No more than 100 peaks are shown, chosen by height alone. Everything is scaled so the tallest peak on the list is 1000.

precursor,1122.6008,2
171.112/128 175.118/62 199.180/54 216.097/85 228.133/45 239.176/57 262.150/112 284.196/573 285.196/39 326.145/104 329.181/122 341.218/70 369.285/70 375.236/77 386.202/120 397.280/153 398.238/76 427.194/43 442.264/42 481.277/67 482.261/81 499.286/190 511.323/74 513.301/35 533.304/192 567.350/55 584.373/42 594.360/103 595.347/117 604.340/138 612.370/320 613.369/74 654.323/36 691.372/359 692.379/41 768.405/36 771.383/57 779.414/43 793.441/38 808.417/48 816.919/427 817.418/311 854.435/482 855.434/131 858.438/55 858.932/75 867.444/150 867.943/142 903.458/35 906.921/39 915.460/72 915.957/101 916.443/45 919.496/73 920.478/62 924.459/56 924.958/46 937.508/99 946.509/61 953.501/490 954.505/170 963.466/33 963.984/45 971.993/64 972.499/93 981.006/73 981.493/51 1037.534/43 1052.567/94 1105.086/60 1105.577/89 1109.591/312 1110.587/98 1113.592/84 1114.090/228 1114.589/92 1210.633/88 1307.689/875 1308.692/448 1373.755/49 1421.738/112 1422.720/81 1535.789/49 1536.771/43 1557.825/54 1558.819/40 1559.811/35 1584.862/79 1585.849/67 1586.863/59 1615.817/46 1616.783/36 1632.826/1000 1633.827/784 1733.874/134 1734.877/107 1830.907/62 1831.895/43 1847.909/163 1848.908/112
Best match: AVIINTPNNPTGVVYSAGTLSR
Estimated confidence: 0.99
Chemical formula: C98H162N28O32
Error: -1.8 ppm
From protein: Aminotransferase (WMQ36_28745, A0ABV1DGS2)
Protein positions: 172-193
Residues the ladder does not order: A1-V2, G18-T19
Peak annotations:
- 171.112: b2
- 175.118: y1
- 216.097: int. NT
- 228.133: int. IN
- 262.150: y2
- 284.196: b3
- 285.196: b3 13C
- 326.145: int. PNN
- 329.181: int. INT
- 341.218: int. IIN
- 369.285: a4
- 375.236: y3
- 397.280: b4
- 427.194: int. NTPN
- 442.264: int. IINT
- 511.323: b5
- 533.304: y5
- 584.373: a6
- 594.360: b6-H2O
- 595.347: b6-NH3
- 604.340: y6
- 612.370: b6
- 613.369: b6 13C
- 691.372: y7
- 692.379: y7 13C
- 816.919: y16^2+
- 817.418: y16^2+ 13C
- 854.435: y8
- 855.434: y8 13C
- 858.438: y17-H2O^2+
- 858.932: y17-NH3^2+
- 867.444: y17^2+
- 867.943: y17^2+ 13C
- 915.460: y18-H2O^2+
- 915.957: y18-NH3^2+
- 919.496: b9-H2O
- 920.478: b9-NH3
- 924.459: y18^2+
- 924.958: y18^2+ 13C
- 937.508: b9
- 953.501: y9
- 954.505: y9 13C
- 971.993: y19-H2O^2+
- 972.499: y19-NH3^2+
- 981.006: y19^2+
- 1052.567: y10
- 1109.591: y11
- 1110.587: y11 13C
- 1113.592: precursor-H2O^2+
- 1114.090: precursor-NH3^2+
- 1114.589: precursor-NH3^2+ 13C
- 1210.633: y12
- 1307.689: y13
- 1308.692: y13 13C
- 1421.738: y14
- 1535.789: y15
- 1615.817: y16-NH3
- 1632.826: y16
- 1633.827: y16 13C
- 1733.874: y17
- 1734.877: y17 13C
- 1830.907: y18-NH3
- 1831.895: y18-NH3 13C
- 1847.909: y18
- 1848.908: y18 13C

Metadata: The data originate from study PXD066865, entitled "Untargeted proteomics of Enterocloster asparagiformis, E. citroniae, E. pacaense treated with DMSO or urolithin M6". Digestion: trypsin. MS used: Orbitrap Fusion.